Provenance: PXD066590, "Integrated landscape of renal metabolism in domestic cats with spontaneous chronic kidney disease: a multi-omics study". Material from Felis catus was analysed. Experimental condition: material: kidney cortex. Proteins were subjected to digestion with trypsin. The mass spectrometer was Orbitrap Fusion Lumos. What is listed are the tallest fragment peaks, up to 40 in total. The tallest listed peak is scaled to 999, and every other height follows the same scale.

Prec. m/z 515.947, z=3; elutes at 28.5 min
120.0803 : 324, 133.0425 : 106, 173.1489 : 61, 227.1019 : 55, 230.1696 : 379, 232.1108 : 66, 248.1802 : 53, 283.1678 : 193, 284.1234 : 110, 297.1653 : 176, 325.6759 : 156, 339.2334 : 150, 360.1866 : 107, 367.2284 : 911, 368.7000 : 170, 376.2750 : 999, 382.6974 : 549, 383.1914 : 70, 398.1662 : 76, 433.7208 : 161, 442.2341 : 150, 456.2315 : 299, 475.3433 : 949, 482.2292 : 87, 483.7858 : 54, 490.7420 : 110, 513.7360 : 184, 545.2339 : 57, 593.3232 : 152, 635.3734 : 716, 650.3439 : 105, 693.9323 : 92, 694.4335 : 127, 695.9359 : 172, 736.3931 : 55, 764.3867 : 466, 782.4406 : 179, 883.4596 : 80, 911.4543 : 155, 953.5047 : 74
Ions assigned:
y1 +K[TMT6plex]	376.2750
y2 +V	475.3433
y3 +C[Carbamidomethyl]	635.3734
y4 +F	782.4406
y6 +GN	953.5047
b1 +[TMT6plex]-H	367.2284
b3 +PE	593.3232
b3^2+	297.1653
b4 +G	650.3439
b4^2+	325.6759
b5 +N	764.3867
b5^2+	382.6974
b6 +F	911.4543
b6^2+	456.2315
a1	339.2334
a5	736.3931
a6	883.4596
internal PE	227.1019
internal PEG	284.1234
internal PEGN	398.1662
internal PEGNF	545.2339
imm. F	120.0803
imm. C(cam)	133.0425
whole tag	230.1696
Hits:
1. [TMT6plex]-HPEGNFC[Carbamidomethyl]VK[TMT6plex]: 99%
Formula: C63[13C]8H110N16[15N]2O18S
Calculated monoisotopic mass: 1544.8175 Da
Explained intensity: 80%
Precursor neutral mass: 1544.819 Da